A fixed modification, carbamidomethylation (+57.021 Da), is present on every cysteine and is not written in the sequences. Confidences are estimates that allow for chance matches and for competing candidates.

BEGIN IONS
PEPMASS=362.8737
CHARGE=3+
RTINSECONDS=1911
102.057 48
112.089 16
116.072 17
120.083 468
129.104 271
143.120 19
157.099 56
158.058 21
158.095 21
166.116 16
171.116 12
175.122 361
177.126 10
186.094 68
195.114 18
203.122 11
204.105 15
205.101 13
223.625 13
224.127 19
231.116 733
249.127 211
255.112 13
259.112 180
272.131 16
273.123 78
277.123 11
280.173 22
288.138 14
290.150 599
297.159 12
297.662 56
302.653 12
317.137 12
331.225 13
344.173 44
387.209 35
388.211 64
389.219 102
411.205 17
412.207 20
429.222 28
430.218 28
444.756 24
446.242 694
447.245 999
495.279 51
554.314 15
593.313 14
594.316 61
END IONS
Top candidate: PTTIDIDRR - about even, 50%
Measured neutral mass: 1085.599 Da
Matched peaks: 175.12 y1, 331.23 y2, 166.12 y2^2, 280.17 y4^2, 444.76 y7^2, 495.28 y8^2, 158.10 y1-17, 171.12 a2, 112.09 imm R-17

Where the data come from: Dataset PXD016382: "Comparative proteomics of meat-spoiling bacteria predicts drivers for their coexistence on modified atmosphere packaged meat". The sample: material: bacterial cells; medium: meat simulation medium; time: exponential growth phase. The digest was prepared with trypsin. Fragmentation was carried out by HCD, with Q Exactive HF-X as the instrument.